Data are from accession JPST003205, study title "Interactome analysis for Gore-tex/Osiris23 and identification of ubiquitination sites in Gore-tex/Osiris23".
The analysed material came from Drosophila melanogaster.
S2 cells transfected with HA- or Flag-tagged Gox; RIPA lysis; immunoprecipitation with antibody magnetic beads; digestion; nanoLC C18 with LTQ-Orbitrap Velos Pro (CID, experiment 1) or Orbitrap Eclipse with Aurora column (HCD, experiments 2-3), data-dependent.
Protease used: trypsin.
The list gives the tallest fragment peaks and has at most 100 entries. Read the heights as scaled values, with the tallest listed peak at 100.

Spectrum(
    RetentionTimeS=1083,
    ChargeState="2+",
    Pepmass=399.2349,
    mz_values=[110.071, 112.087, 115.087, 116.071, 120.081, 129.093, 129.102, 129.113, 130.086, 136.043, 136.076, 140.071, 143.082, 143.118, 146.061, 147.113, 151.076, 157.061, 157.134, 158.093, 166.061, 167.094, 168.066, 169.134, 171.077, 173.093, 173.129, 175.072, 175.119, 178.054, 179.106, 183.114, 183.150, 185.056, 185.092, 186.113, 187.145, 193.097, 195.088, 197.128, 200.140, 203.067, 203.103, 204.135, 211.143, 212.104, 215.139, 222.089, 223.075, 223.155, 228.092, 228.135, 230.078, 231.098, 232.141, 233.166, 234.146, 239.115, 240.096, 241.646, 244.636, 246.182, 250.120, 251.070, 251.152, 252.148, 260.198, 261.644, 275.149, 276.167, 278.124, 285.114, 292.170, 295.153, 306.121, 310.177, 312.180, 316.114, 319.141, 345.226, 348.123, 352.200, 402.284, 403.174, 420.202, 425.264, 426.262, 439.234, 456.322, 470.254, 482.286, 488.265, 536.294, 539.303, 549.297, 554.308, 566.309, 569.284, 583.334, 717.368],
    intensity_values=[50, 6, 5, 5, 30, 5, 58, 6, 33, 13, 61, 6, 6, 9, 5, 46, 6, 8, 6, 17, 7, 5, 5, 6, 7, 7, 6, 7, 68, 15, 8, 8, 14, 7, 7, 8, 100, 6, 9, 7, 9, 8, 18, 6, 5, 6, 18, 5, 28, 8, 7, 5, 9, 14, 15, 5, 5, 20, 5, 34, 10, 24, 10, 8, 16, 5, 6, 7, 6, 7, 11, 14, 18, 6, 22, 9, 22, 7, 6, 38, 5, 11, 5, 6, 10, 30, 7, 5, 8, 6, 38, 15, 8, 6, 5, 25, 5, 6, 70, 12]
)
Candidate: TLTHLGR [90%]
Mods: none | Calculated monoisotopic mass: 796.4555 Da | Error: -0.4 ppm | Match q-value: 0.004 | Protein: Precocious dissociation of sisters 5, isoform A (pds5, A1Z8S6) | Location: 685-691 | Precursor neutral mass: 796.455 Da | Order not shown by the fragments: T1-L2
Peak annotations: imm. H at 110.071; imm. R-NH3 at 112.087; imm. R at 129.113; y1-NH3 at 158.093; y1 at 175.119; a2 at 187.145; b2-H2O at 197.128; b2 at 215.139; y2 at 232.141; y4++ at 241.646; y5++ at 292.170; b6++ at 312.180; y3 at 345.226; internal LTH at 352.200; y4 at 482.286; y5-NH3 at 566.309; y5 at 583.334